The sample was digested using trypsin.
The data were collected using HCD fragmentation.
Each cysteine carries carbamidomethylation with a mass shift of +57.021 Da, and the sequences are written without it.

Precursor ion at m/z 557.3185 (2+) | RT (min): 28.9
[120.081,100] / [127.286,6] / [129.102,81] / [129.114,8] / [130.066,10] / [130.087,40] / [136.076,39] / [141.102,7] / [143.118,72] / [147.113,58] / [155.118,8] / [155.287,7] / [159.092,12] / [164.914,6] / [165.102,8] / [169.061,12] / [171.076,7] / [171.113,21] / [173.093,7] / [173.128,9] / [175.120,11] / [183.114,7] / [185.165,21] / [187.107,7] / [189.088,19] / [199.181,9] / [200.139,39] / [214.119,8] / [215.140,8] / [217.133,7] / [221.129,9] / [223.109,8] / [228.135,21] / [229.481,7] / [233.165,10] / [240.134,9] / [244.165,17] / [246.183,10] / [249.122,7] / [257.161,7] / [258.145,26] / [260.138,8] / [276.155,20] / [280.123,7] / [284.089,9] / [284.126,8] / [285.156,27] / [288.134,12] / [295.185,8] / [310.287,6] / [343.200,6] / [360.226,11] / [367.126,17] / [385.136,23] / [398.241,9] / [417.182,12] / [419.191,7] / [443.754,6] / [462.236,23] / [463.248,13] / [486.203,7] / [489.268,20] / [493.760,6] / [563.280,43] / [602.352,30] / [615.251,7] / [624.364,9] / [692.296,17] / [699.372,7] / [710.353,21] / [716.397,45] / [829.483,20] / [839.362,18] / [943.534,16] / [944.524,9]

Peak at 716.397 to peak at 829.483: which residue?
Gap: 113.086 | Match: leucine or isoleucine (L/I) | Residue mass: 113.084

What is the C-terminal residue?
K, that is, lysine.

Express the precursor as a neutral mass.
(m/z − 1.00728) × 2 = 1112.622 Da.

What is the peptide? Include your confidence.
GLNLNIENVK - very high

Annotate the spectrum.
* 129.102 = y1-H2O
* 130.087 = y1-NH3
* 143.118 = a2
* 147.113 = y1
* 171.113 = b2
* 246.183 = y2
* 257.161 = a3
* 285.156 = b3
* 343.200 = y3-NH3
* 360.226 = y3
* 398.241 = b4
* 489.268 = y4
* 602.352 = y5
* 699.372 = y6-NH3
* 716.397 = y6
* 829.483 = y7
* 943.534 = y8

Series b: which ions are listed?
b2, b3 and b4.

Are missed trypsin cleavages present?
Zero missed sites.

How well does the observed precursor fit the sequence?
The computed m/z is 557.3168; the error is therefore +3.1 ppm.